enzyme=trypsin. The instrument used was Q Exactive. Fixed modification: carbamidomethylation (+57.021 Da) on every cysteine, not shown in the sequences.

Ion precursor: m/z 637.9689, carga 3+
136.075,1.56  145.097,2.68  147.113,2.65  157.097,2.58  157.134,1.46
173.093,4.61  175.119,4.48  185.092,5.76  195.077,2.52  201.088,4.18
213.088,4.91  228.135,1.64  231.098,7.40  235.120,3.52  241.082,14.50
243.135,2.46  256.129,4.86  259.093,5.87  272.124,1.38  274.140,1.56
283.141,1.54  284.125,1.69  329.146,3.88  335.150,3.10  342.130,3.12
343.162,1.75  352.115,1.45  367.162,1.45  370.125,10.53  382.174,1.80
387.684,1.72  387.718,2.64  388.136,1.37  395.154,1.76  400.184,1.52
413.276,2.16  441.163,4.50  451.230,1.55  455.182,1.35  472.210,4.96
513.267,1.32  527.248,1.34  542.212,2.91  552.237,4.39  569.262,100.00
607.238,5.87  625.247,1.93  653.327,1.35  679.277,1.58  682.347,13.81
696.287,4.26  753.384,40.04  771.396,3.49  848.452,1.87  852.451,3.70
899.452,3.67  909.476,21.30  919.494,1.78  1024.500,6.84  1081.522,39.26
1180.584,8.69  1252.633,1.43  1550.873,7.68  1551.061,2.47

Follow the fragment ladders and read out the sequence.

The precursor appears at m/z 637.9689 with charge 3+; its neutral mass is 1910.885 Da.

The y ladder begins at 19.018 (water plus a proton) and is read from the C-terminus:
y1 175.119: +156.101 = R
y2 335.150: +160.031 = C(+57.02)
y3 472.210: +137.060 = H
y4 569.262: +97.052 = P
y5 682.347: +113.085 = L/I
y6 753.384: +71.037 = A
y7 852.451: +99.067 = V
y8 909.476: +57.025 = G
y9 1024.500: +115.024 = D
y10 1081.522: +57.022 = G
y11 1180.584: +99.062 = V
MH+ - last y ion: 731.31 = a gap, not read here

b-ion ladder, read starting at the N-terminus, from a single proton (1.007):
b2 259.093: +258.086 = possibly E + E
b3 388.136: +129.043 = E

Joining the ladders at b 388.136 and y 1180.584: 344.18 = a gap, not read here

Reading, N- to C-terminus: [258.086 Da]E[344.18 Da]VGDGVALPHCR (unresolved stretches are given as masses). L = Leu or Ile.

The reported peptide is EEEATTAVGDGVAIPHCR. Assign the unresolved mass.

EE accounts for the 258.086 gap (calc. 258.085).
ATTA accounts for the 344.18 gap (calc. 344.170).
Total: 1910.879 Da calculated, 1910.885 Da from the precursor.

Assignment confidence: very high, 99%
Peak labels: y1 175.119 | y2 335.150 | y3 472.210 | y4 569.262 | y5 682.347 | y6 753.384 | y7 852.451 | y8 909.476 | y9 1024.500 | y10 1081.522 | y11 1180.584 | b2 259.093 | b3 388.136 | y3-NH3 455.182 | y4-NH3 552.237 | b2-H2O 241.082 | b3-H2O 370.125 | b4-H2O 441.163 | b5-H2O 542.212 | a2 231.098 | internal AT-CO 145.097 | internal VG 157.097 | internal AT 173.093 | internal EA 201.088 | internal AVG 228.135 | internal PH 235.120 | internal ATT-H2O 256.129 | internal VGD 272.124 | internal ATT 274.140 | internal VGDG 329.146 | internal AVGD 343.162